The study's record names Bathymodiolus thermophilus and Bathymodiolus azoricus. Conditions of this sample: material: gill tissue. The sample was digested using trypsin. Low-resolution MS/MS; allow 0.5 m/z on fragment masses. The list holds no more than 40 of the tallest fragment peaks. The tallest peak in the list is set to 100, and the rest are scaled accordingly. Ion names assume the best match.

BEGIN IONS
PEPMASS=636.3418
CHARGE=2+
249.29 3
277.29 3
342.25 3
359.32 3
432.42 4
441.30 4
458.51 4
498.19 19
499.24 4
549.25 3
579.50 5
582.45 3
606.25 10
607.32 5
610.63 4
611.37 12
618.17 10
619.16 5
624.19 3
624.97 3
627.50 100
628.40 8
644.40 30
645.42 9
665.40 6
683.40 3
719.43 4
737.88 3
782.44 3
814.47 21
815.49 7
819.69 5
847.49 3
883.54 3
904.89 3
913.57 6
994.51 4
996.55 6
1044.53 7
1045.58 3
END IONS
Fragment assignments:
627.50 parent-H2O++
644.40 y6+
814.47 y8+
498.19 b5-NH3+
611.37 b6-NH3+
645.42 y6+ isotope
1044.53 y10+
815.49 y8+ isotope
913.57 y9+
432.42 y4+
499.24 b5-NH3+ isotope
441.30 b4-NH3+
1045.58 y10+ isotope
342.25 b3-NH3+
359.32 b3+
Call: QVMVGLPDISGR [probable]
Elemental formula: C54H94N16O17S
Mass error: -1.0 ppm
Intensity explained: 67%
Precursor neutral mass: 1270.669 Da